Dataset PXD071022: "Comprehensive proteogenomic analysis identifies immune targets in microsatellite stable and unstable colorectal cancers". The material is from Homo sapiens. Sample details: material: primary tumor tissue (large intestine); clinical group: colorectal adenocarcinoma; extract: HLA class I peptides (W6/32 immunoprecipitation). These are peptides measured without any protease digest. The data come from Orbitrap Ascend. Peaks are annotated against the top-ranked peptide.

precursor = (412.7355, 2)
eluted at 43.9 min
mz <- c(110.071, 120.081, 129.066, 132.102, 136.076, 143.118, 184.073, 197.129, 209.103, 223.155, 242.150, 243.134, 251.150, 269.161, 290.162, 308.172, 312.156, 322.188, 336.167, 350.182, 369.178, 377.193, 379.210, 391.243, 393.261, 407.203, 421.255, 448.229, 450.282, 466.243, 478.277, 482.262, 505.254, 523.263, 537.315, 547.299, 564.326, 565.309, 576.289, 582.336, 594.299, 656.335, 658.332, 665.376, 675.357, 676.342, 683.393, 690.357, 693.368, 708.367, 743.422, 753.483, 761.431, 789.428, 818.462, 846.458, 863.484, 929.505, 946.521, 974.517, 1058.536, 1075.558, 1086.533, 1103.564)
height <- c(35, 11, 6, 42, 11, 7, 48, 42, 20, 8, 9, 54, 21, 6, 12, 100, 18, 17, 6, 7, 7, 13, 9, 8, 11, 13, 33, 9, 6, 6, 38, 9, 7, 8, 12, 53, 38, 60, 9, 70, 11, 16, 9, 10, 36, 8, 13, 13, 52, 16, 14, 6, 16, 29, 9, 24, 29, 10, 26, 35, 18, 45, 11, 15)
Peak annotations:
y1: 132.10
b3: 308.17
b4: 421.26
b5: 478.28
b6: 565.31
b7: 693.37
y2-H2O: 242.15
y2-NH3: 243.13
y7-NH3: 708.37
b3-H2O: 290.16
b6-H2O: 547.30
b7-H2O: 675.36
b7-NH3: 676.34
a2: 143.12
a4: 393.26
a5: 450.28
a6: 537.32
a7: 665.38
internal AHL: 322.19
internal AHLG: 379.21
imm. H: 110.07
Proposed peptides:
* VAHLGSQL (near certain)
Molecular formula: C36H61N11O11
Precursor error: +1.5 ppm
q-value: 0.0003
Protein: Max-binding protein MNT (MNT, Q99583)
Location: 501-508
Species: Homo sapiens
Observed mass: 823.456 Da